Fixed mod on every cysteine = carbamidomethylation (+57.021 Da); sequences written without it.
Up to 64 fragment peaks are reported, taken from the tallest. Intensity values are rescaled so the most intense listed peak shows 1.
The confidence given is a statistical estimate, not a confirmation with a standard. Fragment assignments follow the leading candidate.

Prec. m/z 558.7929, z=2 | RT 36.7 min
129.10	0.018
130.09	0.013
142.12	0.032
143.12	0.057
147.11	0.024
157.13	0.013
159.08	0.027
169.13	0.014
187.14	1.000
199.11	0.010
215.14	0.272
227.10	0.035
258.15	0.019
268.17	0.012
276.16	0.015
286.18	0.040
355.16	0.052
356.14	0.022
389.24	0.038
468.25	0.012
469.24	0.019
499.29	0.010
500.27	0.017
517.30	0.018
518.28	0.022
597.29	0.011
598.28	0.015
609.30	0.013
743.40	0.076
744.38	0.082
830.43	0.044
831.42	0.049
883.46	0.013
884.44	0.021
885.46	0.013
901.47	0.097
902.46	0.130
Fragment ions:
- a_2, 187.14
- b_2, 215.14
- y_8, 902.46
- y_6, 744.38
- y_7, 831.42
- b_3, 286.18
- y_3, 389.24
- internal PE, 227.10
- internal AS, 159.08
- y_1, 147.11
- y_4, 518.28
- y_8-18, 884.44
- y_2-18, 258.15
- y_1-18, 129.10
- y_4-18, 500.27
- internal PEQ[Deamidated]LE, 598.28
- y_2, 276.16
- y_1-17, 130.09
- b_3-18, 268.17
- internal PE-28, 199.11
First choice: TLASPEQ[Deamidated]LEK (0.65) / TLASPEQLEK at M+1 (0.35)
Protein: TSC22 domain family protein 3 (TSC22D3, Q99576); Species: Homo sapiens

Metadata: The sample material stems from Homo sapiens. Cleaved with trypsin. Spectra were acquired by HCD fragmentation.